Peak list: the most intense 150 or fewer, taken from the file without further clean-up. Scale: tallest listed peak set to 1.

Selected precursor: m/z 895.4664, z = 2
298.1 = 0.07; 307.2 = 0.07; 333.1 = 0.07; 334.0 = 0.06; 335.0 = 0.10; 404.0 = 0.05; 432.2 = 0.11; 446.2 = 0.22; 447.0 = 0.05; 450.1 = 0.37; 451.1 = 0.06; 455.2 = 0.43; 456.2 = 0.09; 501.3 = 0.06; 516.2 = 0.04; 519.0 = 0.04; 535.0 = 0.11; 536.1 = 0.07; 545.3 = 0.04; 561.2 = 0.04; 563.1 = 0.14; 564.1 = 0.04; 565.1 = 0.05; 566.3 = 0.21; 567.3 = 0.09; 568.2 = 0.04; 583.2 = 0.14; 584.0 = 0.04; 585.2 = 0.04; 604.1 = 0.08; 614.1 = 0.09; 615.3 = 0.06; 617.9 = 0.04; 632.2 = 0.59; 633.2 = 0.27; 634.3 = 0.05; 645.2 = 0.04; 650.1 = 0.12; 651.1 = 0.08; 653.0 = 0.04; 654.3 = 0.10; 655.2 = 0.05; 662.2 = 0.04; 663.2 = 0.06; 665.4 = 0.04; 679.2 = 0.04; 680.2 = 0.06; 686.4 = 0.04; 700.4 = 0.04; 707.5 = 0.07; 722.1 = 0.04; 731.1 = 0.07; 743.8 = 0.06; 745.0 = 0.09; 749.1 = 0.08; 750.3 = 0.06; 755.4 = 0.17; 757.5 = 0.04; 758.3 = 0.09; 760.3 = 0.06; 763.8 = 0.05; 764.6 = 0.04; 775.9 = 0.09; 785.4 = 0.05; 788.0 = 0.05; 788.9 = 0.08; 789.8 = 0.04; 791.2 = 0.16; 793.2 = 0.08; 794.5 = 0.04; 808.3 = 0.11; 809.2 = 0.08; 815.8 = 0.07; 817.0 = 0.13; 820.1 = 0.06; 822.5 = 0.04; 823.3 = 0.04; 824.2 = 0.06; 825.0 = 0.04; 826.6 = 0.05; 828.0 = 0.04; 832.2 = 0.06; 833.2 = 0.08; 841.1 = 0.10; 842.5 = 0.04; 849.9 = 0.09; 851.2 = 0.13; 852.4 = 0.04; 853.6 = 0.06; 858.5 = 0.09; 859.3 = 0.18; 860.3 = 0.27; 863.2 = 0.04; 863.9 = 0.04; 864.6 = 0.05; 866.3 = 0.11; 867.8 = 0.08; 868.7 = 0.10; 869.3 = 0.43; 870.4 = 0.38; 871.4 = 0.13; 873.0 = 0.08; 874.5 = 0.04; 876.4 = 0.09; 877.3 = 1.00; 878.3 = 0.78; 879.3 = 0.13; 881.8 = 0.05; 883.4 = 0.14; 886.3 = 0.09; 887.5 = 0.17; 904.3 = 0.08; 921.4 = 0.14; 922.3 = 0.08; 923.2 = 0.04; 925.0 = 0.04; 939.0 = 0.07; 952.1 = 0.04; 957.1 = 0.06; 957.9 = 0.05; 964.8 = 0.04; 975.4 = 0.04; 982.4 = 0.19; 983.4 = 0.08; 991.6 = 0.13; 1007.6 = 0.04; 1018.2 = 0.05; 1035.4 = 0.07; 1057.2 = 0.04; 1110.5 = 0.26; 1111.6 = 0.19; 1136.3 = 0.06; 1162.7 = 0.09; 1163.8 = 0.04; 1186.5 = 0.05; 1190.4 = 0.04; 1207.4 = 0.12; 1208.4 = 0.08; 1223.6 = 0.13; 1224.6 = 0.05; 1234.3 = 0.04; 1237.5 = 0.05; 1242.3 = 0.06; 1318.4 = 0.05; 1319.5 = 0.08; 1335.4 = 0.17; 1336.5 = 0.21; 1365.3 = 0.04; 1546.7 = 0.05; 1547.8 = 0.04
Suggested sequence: FQQYLQINTAQPNPK, probability 99%
Modified residues: none; Elemental formula: C81H124N22O24; Error: +1.3 ppm; Bond coverage: 10 of 14; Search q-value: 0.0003; Neutral mass: 1788.918 Da
Assignments: y4 (455.2) | y8 (869.3) | y10 (1110.5) | y5-NH3 (566.3) | y9 (982.4) | y10 13C (1111.6) | y7 (755.4) | b7 (921.4) | y5 (583.2) | y11 (1223.6) | b10 (1207.4) | b6 (808.3) | y6 (654.3) | precursor-H2O^2+ (886.3) | y4 13C (456.2) | b10 13C (1208.4) | b7-NH3 (904.3) | y9 13C (983.4) | b7 13C (922.3) | b8 (1035.4) | b5 (680.2) | b5-NH3 (663.2) | y11 13C (1224.6) | b3 (404.0) | b13 (1546.7) | y6 13C (655.2) | b5-H2O (662.2) | y5 13C (584.0) | b13 13C (1547.8)

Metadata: The digest was prepared with trypsin. The spectra were recorded with CID fragmentation. Low-resolution MS/MS; allow 0.5 m/z on fragment masses.